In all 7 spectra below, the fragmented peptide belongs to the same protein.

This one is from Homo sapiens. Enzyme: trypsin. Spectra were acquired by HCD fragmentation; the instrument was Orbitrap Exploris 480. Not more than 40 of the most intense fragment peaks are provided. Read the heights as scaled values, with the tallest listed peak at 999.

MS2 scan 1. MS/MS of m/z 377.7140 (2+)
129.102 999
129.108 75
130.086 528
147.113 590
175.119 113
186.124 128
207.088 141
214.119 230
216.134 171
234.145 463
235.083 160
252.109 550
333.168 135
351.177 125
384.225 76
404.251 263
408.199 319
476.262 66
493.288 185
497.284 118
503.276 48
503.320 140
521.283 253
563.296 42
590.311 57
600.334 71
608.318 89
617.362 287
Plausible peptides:
* HNVGLSK: 0.99
Ion assignments: 129.102 y1-18; 147.113 y1; 252.109 b2; 130.086 y1-17; 234.145 y2; 408.199 b4; 617.362 y6; 404.251 y4; 521.283 b5; 214.119 NV internal; 493.288 a5; 216.134 y2-18; 235.083 b2-17; 503.320 y5; 333.168 b3-18; 186.124 NV-28 internal; 351.177 b3; 608.318 b6; 384.225 NVGL internal; 600.334 y6-17; 590.311 b6-18; 503.276 b5-18

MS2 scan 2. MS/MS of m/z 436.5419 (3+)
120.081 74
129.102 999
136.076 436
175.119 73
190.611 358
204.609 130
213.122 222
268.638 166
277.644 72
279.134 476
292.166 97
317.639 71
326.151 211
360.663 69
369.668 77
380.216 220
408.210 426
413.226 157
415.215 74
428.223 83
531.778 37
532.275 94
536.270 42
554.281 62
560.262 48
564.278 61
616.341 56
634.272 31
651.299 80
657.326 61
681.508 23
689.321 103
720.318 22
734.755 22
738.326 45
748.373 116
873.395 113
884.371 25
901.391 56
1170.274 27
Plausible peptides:
* RGGHQN(+0.98)SYKPY: 0.99
Ion assignments: 279.134 y2; 136.076 imm(Y); 408.210 b4; 380.216 a4; 326.151 b6^2; 268.638 b5^2; 204.609 b4^2; 873.395 a8; 292.166 YK internal; 651.299 b6; 369.668 b7^2; 317.639 b6-17^2; 360.663 b7-18^2; 657.326 y5; 901.391 b8; 738.326 b7; 536.270 b5; 634.272 b6-17; 884.371 b8-17; 720.318 b7-18

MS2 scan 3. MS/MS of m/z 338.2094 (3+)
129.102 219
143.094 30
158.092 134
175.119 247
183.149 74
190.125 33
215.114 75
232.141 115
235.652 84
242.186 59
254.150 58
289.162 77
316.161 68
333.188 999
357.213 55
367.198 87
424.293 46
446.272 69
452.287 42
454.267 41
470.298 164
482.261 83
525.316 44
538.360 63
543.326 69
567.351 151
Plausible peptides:
* LKLDPITGR: 0.98
Ion assignments: 333.188 y3; 175.119 y1; 470.298 b4; 567.351 b5; 158.092 y1-17; 232.141 y2; 235.652 b4^2; 215.114 y2-17; 446.272 y4; 543.326 y5; 316.161 y3-17; 242.186 b2; 357.213 KLD internal; 525.316 y5-18; 452.287 b4-18; 454.267 KLDP internal

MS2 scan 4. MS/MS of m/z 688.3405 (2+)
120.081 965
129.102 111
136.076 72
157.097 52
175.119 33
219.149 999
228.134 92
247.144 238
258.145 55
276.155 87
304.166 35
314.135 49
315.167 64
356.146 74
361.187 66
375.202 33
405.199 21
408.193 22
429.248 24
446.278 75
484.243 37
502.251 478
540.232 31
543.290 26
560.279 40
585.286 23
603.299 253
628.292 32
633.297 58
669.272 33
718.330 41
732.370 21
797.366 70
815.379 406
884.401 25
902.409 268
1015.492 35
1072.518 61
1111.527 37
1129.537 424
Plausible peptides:
* FVGGLSPDTPEEK: 0.99
Ion assignments: 219.149 a2; 120.081 imm(F); 502.251 y4; 1129.537 y11; 815.379 y7; 902.409 y8; 603.299 y5; 247.144 b2; 129.102 y1-18; 228.134 GGL internal; 276.155 y2; 356.146 PEE internal; 797.366 y7-18; 361.187 b4; 315.167 GGLS internal; 1072.518 y10; 258.145 y2-18; 157.097 VG internal; 314.135 PDT internal; 718.330 y6; 484.243 y4-18; 1111.527 y11-18; 1015.492 y9; 304.166 b3; 669.272 PDTPEE internal; 540.232 PDTPE internal; 543.290 b6-18; 884.401 y8-18; 585.286 y5-18; 408.193 y7^2; 405.199 y3

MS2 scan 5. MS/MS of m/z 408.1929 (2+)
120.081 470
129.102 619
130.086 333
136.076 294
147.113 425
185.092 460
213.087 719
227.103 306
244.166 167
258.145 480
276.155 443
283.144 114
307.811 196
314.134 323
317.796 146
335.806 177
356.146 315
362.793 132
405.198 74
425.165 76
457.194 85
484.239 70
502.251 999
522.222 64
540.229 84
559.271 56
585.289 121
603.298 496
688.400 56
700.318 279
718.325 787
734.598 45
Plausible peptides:
* PDTPEEK: 0.99
Ion assignments: 502.251 y4; 718.325 y6; 213.087 b2; 129.102 y1-18; 603.298 y5; 258.145 y2-18; 185.092 a2; 276.155 y2; 147.113 y1; 130.086 y1-17; 314.134 b3; 356.146 PEE internal; 227.103 PE internal; 700.318 y6-18; 585.289 y5-18; 457.194 TPEE internal; 540.229 b5; 405.198 y3; 484.239 y4-18; 522.222 b5-18

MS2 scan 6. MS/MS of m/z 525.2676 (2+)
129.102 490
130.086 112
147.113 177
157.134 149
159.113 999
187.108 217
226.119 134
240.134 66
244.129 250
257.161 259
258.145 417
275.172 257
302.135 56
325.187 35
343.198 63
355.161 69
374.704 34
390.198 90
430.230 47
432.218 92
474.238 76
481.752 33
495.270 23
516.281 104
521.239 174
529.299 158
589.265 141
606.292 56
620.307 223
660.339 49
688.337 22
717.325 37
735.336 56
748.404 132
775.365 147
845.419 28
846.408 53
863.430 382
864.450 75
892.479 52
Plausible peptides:
* SVDKVMDQK: 0.99
Ion assignments: 159.113 a2; 129.102 y1-18; 258.145 y2-17; 863.430 y7; 257.161 y2-18; 275.172 y2; 244.129 DK internal; 620.307 y5; 187.108 b2; 147.113 y1; 521.239 y4; 529.299 b5; 775.365 b7; 748.404 y6; 130.086 y1-17; 432.218 y7^2; 390.198 y3; 474.238 DKVM internal; 343.198 VDK internal; 302.135 b3; 846.408 y7-17; 660.339 b6; 430.230 b4; 374.704 y6^2; 481.752 y8^2; 845.419 y7-18

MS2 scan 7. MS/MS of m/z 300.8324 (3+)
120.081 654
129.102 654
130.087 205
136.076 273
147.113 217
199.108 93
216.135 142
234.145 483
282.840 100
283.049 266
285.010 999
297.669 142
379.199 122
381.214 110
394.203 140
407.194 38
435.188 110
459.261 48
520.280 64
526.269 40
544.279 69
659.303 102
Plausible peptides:
* LKDYFSK: 0.99
Ion assignments: 120.081 imm(F); 129.102 y1-18; 234.145 y2; 136.076 imm(Y); 147.113 y1; 130.087 y1-17; 216.135 y2-18; 394.203 y6^2; 381.214 y3; 659.303 y5; 544.279 y4; 520.280 b4; 526.269 y4-18; 407.194 KDY internal

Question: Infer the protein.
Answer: Heterogeneous nuclear ribonucleoprotein D0 (HNRNPD, Q14103).

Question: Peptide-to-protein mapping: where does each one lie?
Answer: LKDYFSK (113-119), LKLDPITGR (128-136), SVDKVMDQK (150-158), FVGGLSPDTPEEK (185-197), PDTPEEK (191-197), HNVGLSK (245-251), RGGHQNSYKPY (345-355).

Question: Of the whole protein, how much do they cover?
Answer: Of 355 residues, they cover 56 (16%).